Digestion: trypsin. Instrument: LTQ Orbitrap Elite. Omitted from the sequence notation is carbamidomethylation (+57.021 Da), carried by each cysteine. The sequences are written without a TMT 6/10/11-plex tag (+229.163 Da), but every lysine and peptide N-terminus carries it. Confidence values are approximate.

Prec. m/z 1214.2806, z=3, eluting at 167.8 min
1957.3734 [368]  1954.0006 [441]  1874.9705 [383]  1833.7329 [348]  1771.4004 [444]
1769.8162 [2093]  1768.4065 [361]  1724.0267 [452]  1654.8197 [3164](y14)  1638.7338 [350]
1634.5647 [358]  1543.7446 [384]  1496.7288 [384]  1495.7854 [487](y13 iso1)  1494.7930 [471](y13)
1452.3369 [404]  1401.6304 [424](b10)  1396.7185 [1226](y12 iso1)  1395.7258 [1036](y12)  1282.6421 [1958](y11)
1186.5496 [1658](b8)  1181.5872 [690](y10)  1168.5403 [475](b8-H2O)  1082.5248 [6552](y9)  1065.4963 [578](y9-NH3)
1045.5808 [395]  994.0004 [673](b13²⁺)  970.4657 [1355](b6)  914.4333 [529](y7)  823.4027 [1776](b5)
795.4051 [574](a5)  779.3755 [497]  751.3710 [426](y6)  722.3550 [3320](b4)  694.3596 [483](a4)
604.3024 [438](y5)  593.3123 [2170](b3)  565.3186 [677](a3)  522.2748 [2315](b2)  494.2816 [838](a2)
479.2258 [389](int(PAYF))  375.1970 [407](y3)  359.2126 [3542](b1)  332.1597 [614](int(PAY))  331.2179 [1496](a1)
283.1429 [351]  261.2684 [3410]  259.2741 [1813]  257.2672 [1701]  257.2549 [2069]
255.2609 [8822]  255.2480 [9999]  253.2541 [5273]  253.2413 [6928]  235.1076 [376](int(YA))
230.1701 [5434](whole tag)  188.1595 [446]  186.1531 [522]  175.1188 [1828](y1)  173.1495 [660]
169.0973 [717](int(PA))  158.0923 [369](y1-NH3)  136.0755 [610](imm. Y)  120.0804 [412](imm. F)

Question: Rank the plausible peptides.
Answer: EYAETFTDQSIKDCVITVPAYFTQAER (near certain, 99%)

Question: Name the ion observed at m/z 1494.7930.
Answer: Peak m/z 1494.7930 -> y13: the last 13 residues (VITVPAYFTQAER), charge 1+.

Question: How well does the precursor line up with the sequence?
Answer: Error in ppm: +0.7 (calculated m/z 1214.2797).

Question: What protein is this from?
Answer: Hypoxia up-regulated protein 1 (MGAL_10B092176A, A0A8B6D4X4), residues 149 to 175.

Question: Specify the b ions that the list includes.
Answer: b1, b2, b3, b4, b5, b6, b8, b10 and b13.